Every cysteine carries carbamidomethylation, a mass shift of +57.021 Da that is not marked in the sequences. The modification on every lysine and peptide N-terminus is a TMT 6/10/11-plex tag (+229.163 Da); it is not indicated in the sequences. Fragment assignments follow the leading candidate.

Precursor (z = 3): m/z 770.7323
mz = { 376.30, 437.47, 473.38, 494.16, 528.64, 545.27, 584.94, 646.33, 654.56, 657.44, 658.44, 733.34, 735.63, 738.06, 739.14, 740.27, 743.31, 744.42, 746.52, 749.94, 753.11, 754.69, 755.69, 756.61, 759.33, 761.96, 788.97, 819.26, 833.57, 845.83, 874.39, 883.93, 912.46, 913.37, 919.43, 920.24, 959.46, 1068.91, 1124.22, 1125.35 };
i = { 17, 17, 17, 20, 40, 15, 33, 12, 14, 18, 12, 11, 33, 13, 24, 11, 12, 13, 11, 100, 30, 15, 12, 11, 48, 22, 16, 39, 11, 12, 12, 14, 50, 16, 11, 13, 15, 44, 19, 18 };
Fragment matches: 759.33 is b13-H2O++, 1068.91 is b18++, 528.64 is b9-H2O++, 584.94 is b10-H2O++, 545.27 is y4, 883.93 is b15++, 646.33 is y5, 733.34 is b12++
Match: TLAGGPM[Oxidation]ISIYDAETEQLR [60%]; another sequence or form [40%]
Neutral mass: 2309.175 Da

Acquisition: The specimen is from Homo sapiens. Sample details: run type: fraction series; material: hiPSC-derived pancreatic endocrine cells and adult pancreatic islets (mixed in TMT pool); extract: basic pH reversed-phase peptide fraction. Peptides were generated by digestion with trypsin. The measurements used Orbitrap Fusion as the mass spectrometer and CID for fragmentation. MS2 resolution: low (0.5 m/z tolerance).